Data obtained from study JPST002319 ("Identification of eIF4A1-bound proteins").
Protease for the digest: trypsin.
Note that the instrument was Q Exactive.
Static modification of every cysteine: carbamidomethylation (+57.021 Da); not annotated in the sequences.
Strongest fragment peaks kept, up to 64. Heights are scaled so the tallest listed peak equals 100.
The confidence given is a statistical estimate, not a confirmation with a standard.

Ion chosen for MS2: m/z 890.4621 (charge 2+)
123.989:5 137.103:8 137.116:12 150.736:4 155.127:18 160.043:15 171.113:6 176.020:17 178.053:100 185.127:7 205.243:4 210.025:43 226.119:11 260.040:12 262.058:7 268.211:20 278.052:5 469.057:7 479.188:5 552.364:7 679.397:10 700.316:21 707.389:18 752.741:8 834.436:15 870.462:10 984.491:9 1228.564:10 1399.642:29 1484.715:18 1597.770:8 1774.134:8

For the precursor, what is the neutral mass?
1778.910 Da. Working: subtract the proton mass 1.00728 from the m/z, then multiply by 2.

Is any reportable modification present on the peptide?
Yes, specifically a heavy SILAC label on R1 and a heavy SILAC label on K15.

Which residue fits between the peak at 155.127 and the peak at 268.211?
Gap: 113.084 | Match: leucine or isoleucine (L/I) | Residue mass: 113.084

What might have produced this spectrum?
R(+10.01)GPCIIYNEDNGIIK(+8.01)
Estimated probability: 0.99
Also possible: nothing close

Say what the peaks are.
137.12 y1-H2O
155.13 y1
268.21 y2
552.36 y5
679.40 a6
700.32 b12(2+)
707.39 b6
870.46 b7
984.49 b8
1228.56 b10
1399.64 b12